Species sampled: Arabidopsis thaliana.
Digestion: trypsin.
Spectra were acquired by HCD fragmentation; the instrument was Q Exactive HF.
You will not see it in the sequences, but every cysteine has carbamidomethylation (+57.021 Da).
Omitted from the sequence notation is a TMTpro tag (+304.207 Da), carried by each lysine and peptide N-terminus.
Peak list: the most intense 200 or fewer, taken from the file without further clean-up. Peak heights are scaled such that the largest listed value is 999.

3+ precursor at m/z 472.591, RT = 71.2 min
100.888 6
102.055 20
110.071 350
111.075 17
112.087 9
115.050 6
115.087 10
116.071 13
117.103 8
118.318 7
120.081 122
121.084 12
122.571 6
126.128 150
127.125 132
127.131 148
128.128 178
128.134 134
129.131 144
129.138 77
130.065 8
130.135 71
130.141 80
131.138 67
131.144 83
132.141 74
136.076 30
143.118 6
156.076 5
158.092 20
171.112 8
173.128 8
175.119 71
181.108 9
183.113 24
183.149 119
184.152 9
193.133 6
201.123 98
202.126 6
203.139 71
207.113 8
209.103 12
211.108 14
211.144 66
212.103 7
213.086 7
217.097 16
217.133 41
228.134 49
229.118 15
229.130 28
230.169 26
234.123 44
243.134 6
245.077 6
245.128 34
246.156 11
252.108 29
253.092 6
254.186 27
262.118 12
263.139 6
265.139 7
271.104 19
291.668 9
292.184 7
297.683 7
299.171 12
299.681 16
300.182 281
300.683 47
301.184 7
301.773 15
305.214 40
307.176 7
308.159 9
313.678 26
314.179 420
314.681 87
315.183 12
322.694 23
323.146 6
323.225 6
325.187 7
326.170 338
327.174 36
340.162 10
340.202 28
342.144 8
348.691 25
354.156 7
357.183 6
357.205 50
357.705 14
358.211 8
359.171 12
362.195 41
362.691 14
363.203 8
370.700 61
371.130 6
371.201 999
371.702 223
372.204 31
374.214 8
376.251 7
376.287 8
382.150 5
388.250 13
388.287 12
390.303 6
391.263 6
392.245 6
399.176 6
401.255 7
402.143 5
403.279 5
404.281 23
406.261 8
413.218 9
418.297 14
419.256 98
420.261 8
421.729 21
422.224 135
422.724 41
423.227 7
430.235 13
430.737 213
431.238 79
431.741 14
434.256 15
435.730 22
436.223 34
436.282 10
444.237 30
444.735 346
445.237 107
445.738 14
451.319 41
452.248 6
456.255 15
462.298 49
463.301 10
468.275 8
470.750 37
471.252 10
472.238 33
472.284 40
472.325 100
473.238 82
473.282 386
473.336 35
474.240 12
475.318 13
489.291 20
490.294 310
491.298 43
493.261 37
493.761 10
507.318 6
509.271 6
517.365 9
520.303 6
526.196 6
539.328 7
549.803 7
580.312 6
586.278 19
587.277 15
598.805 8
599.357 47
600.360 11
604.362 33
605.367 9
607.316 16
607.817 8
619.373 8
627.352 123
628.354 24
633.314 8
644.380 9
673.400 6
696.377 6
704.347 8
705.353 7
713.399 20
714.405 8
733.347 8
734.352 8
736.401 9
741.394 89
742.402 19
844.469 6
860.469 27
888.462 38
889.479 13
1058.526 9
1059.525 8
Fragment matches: y2 203.14, b1 419.26, b2 490.29, b3 627.35, b3^2+ 314.18, b4 741.39, b4^2+ 371.20, b5 888.46, b5^2+ 444.74, b6^2+ 493.26, b7^2+ 549.80, b8^2+ 607.32, b4-H2O^2+ 362.20, b4-NH3^2+ 362.69, b5-H2O^2+ 435.73, b5-NH3^2+ 436.22, b8-NH3^2+ 598.81, a1 391.26, a2 462.30, a3 599.36, a4 713.40, a5 860.47, internal AH-CO 181.11, internal PL-CO 183.15, internal LD-CO 201.12, internal AH 209.10, internal PL 211.14, internal FP-CO 217.13, internal LD 229.12, internal NF-CO 234.12, internal FP 245.13, internal HN 252.11, internal NF 262.12, internal AHN 323.15, internal PLD 326.17, internal FPL 358.21, internal NFP 359.17, internal HNF 399.18, internal FPLD 473.24, H immonium 110.07, F immonium 120.08, tag ion 305.21, reporter ion 126.13, reporter ion 127.13, reporter ion 127.13, reporter ion 128.13, reporter ion 128.13, reporter ion 129.13, reporter ion 129.14, reporter ion 130.14, reporter ion 130.14, reporter ion 131.14, reporter ion 131.14, reporter ion 132.14, H immonium iso1 111.08, F immonium iso1 121.08, internal PL-CO iso1 184.15, internal LD-CO iso1 202.13, b3^2+ iso1 314.68, b3^2+ iso2 315.18, internal PLD iso1 327.17, b4^2+ iso1 371.70, b4^2+ iso2 372.20, b1 iso1 420.26, b5^2+ iso1 445.24, b5^2+ iso2 445.74, a2 iso1 463.30, internal FPLD iso1 474.24, b2 iso1 491.30, b6^2+ iso1 493.76, a3 iso1 600.36, b8^2+ iso1 607.82, b3 iso1 628.35, a4 iso1 714.41, b4 iso1 742.40
Candidate: NAHNFPLDLA
Estimated confidence: 98%
Molecular formula: C58[13C]7H99N15[15N]2O18; Share of listed intensity explained: 68%; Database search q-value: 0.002; Organism: Arabidopsis thaliana; Measured neutral mass: 1414.751 Da; Specificity: one end was not made by the enzyme; Order not shown by the fragments: L9-A10